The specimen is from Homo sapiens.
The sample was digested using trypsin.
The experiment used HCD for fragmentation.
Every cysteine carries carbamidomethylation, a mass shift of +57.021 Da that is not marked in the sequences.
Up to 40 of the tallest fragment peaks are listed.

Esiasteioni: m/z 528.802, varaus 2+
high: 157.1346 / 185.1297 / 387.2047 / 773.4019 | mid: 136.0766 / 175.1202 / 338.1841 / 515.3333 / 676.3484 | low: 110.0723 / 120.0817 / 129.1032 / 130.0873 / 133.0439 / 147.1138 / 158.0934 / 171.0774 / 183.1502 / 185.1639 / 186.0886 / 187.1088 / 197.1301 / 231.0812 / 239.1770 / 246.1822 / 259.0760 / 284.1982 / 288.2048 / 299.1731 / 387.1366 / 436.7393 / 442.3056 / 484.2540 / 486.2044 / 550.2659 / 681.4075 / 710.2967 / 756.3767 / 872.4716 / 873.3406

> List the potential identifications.
ALVPCQ(deam)VLR (very strong)

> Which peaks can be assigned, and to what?
175.1202 y1 | 288.2048 y2 | 676.3484 y5 | 773.4019 y6 | 387.2047 y6^2 | 872.4716 y7 | 436.7393 y7^2 | 185.1297 b2 | 284.1982 b3 | 158.0934 y1-NH3 | 756.3767 y6-NH3 | 157.1346 a2 | 197.1301 internal VP | 387.1366 internal PCQ(deam) | 486.2044 internal VPCQ(deam) | 133.0439 immonium C(cam)

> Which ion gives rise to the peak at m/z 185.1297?
m/z 185.1297: b2, the first 2 residues (AL), charge 1+.

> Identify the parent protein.
Androgen-induced gene 1 protein (AIG1, Q9NVV5), residues 2 to 10.

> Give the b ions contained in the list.
b2 and b3.